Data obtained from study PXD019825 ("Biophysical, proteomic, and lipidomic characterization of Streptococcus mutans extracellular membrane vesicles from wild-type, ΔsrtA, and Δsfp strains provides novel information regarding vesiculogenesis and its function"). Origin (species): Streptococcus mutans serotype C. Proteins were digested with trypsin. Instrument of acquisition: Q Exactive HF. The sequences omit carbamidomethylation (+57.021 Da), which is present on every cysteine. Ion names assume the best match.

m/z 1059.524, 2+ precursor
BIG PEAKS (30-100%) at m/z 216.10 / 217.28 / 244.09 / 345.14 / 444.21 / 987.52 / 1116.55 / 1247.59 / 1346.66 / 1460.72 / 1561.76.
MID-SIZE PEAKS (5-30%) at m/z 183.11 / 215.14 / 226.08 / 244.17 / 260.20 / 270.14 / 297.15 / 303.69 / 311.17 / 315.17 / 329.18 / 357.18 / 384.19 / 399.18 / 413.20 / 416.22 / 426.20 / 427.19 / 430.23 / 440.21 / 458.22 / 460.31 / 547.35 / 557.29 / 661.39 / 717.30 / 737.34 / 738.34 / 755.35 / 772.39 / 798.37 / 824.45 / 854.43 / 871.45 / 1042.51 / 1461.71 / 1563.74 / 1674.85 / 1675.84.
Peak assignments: y2 = 260.20, y4 = 460.31, y5 = 547.35, y6 = 661.39, y7 = 824.45, y8 = 987.52, y9 = 1116.55, y10 = 1247.59, y11 = 1346.66, y12 = 1460.72, y13 = 1561.76, y14 = 1674.85, b3 = 315.17, b4 = 444.21, b5 = 557.29, b7 = 772.39, b8 = 871.45, b2-H2O = 183.11, b3-H2O = 297.15, b4-H2O = 426.20, b4-NH3 = 427.19, b7-NH3 = 755.35, b8-NH3 = 854.43, a4 = 416.22, internal-IT = 215.14, internal-TN = 216.10, internal-NE-H2O = 226.08, internal-NE = 244.09, internal-ITN-H2O = 311.17, internal-ITN = 329.18, internal-TNE = 345.14, internal-NEI = 357.18, internal-TNEI = 458.22, y14 iso1 = 1675.84
Peptide candidates:
1) VTNEITNVMEYYNSSLIK (99%)
PTMs: none | Elemental formula: C93H148N22O32S | Matched intensity: 81% | Cleavages seen: 13 of 17 | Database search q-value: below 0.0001 | Protein match: Phosphoenolpyruvate carboxylase (ppc, Q8DV10) | Stretches of unproven order: V1-N3, S15-L16, I17-K18